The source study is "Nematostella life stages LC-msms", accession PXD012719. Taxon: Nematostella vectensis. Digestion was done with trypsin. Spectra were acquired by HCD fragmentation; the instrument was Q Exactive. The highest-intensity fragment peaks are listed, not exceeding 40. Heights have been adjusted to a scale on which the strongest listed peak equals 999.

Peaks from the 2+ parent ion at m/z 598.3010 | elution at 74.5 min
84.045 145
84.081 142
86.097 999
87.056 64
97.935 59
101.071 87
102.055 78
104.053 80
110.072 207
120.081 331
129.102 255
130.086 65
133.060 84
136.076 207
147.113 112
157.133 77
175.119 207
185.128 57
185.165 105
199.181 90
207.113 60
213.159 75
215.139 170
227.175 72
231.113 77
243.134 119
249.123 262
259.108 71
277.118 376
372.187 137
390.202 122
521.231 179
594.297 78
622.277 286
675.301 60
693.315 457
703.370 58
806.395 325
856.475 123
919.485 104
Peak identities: {"y1 +R": 175.119, "y5": 521.231, "y6 +T": 622.277, "y7 +A": 693.315, "y8 +L": 806.395, "y9 +L": 919.485, "b2 +EF": 277.118, "b3 +L": 390.202, "y7-H2O": 675.301, "b2-H2O": 259.108, "a1": 102.055, "a2": 249.123, "LA-CO internal": 157.133, "LA internal": 185.128, "LL-CO internal": 199.181, "LL internal": 227.175, "Imm-E-H2O": 84.045, "Imm-L/I": 86.097, "Imm-F": 120.081}
Possible identities:
* EFLLATGSSDR: 0.99
PTMs: none | Chemical formula: C51H82N14O19 | Monoisotopic mass: 1194.5881 Da | Precursor error: -0.5 ppm | Matched intensity: 65% | Cleavages seen: 6 of 10 | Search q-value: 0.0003 | Source protein: Katanin p80 WD40 repeat-containing subunit B1 (KATNB1, A7SV12) | Organism: Nematostella vectensis | Order not shown by the fragments: E1-F2, G7-D10